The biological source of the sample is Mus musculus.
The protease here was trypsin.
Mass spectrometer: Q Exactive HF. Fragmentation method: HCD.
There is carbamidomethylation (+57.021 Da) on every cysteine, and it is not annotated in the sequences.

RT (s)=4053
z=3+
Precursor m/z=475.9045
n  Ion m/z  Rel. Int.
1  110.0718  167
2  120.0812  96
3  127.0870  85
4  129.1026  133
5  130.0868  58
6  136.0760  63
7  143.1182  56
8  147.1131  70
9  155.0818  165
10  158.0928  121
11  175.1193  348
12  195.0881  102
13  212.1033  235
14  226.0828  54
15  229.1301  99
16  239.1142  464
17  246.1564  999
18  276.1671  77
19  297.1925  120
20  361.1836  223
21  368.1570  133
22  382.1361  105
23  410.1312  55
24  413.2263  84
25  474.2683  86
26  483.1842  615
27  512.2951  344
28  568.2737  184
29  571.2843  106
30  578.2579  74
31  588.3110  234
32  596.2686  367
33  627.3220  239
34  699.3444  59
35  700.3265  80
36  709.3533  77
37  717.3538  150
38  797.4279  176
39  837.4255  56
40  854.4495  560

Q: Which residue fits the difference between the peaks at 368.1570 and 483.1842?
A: Gap: 115.0272 | Match: aspartate (D) | Residue mass: 115.0269

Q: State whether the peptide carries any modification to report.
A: The answer is no.

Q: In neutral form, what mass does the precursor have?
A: Subtract 1.00728 from the m/z and multiply the result by 3: 1424.692 Da.

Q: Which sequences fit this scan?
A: THEDILENLDAR, high

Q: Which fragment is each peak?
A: 246.1564 (y2), 483.1842 (b4), 239.1142 (b2), 596.2686 (b5), 175.1193 (y1), 588.3110 (y5), 361.1836 (y3), 568.2737 (a5), 110.0718 (imm H), 717.3538 (y6), 368.1570 (b3), 158.0928 (y1-NH3), 571.2843 (y5-NH3), 382.1361 (internal HED), 229.1301 (y2-NH3), 474.2683 (y4), 700.3265 (y6-NH3), 709.3533 (b6), 578.2579 (b5-H2O), 699.3444 (y6-H2O)